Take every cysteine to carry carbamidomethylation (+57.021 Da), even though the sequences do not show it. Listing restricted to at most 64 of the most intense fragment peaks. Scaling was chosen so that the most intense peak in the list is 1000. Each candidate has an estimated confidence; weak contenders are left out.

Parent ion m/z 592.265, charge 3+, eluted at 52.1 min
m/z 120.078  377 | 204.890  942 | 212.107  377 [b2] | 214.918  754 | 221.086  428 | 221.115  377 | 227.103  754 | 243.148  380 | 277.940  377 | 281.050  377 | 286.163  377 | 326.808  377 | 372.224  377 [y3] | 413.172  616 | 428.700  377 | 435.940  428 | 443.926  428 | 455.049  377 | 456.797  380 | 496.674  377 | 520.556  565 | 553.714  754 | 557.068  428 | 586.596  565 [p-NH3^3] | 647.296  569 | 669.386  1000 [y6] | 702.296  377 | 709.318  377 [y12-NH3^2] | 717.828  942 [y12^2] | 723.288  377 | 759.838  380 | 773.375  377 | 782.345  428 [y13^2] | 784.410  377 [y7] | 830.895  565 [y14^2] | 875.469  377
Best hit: NPEPWETVDPTVPQK and a calcium ion in place of two protons (+37.947 Da), position not fixed by the fragments (prob. 40%)
Measured neutral mass: 1773.773 Da

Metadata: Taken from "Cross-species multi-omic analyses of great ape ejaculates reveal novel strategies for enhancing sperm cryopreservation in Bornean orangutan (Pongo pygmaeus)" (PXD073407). Species in the dataset: Pan troglodytes and Pongo pygmaeus. Sample conditions: material: sperm cells. The proteins were cleaved with trypsin. Instrument | Orbitrap Fusion.